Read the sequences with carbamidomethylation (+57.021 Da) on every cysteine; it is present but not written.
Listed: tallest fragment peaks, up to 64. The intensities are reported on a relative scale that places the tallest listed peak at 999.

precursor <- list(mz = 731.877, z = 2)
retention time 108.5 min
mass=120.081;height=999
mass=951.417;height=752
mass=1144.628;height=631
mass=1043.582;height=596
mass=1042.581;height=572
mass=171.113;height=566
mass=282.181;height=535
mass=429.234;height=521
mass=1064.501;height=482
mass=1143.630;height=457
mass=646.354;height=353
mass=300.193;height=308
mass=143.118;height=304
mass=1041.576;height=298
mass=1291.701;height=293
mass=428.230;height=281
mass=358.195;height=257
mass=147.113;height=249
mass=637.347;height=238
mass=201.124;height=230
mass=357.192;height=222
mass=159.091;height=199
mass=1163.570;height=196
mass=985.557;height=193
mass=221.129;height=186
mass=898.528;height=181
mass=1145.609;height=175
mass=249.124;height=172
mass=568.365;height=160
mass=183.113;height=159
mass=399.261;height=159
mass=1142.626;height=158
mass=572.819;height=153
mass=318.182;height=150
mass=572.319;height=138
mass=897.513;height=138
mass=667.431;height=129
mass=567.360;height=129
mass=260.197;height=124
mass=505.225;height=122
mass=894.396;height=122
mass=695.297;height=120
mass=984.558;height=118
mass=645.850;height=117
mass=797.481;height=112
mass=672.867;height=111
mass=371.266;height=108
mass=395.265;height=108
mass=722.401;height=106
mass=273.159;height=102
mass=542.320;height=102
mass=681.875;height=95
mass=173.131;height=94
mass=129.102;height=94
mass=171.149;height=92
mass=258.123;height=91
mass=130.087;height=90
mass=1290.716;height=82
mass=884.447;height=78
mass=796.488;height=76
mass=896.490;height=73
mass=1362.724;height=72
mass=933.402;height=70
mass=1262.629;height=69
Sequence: VTVVLGAQW[+3.9949]GDEGK - probable
PTMs: oxidation to kynurenine on W9
Elemental formula: C64H103N17O22
Calculated mass: 1461.7464 Da
Bond coverage: 8 of 13
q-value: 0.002
Neutral mass: 1461.739 Da
Fragment assignments: 129.102 [y1-H2O], 130.087 [y1-NH3], 147.113 [y1], 159.091 [imm W], 173.131 [a2], 183.113 [b2-H2O], 201.124 [b2], 282.181 [b3-H2O], 300.193 [b3], 371.266 [a4], 399.261 [b4], 505.225 [y5], 695.297 [y6], 894.396 [y8], 933.402 [y9-H2O], 951.417 [y9], 1064.501 [y10], 1163.570 [y11], 1262.629 [y12]

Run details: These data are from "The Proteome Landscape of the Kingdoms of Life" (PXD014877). Conditions of this sample: organism: Gallus gallus; fraction: high-pH fraction 7. Protein cleavage by trypsin. Spectra were acquired by HCD fragmentation; the instrument was Q Exactive.